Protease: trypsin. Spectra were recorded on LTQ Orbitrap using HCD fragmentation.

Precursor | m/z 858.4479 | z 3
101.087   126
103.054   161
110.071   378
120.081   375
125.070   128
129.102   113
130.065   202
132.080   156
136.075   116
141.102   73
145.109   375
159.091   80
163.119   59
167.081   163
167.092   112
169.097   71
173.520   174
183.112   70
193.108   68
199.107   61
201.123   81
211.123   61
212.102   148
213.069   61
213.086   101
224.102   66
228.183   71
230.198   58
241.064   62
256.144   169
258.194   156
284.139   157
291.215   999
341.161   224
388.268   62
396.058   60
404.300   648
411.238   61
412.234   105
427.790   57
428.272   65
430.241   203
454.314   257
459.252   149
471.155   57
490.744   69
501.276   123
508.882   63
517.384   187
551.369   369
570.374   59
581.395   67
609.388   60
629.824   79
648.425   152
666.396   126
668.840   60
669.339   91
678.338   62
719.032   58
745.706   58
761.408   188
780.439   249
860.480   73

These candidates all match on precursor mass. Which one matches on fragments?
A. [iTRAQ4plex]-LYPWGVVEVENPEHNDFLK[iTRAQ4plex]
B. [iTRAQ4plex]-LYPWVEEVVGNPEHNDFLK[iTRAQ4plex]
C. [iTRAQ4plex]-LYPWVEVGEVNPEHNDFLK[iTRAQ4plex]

Final answer: A, [iTRAQ4plex]-LYPWGVVEVENPEHNDFLK[iTRAQ4plex].

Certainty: confident
Fragment annotation: immonium H (110.071); immonium F (120.081); immonium Y (136.075); cleaved tag (145.109); immonium W (159.091); internal-NP (212.102); a1 (230.198); internal-PW-CO (256.144); b1 (258.194); internal-PW (284.139); y1 (291.215); internal-PWG (341.161); y2 (404.300); y6^2 (459.252); y3 (551.369); y4 (666.396); b5 (761.408); y5 (780.439); b6 (860.480)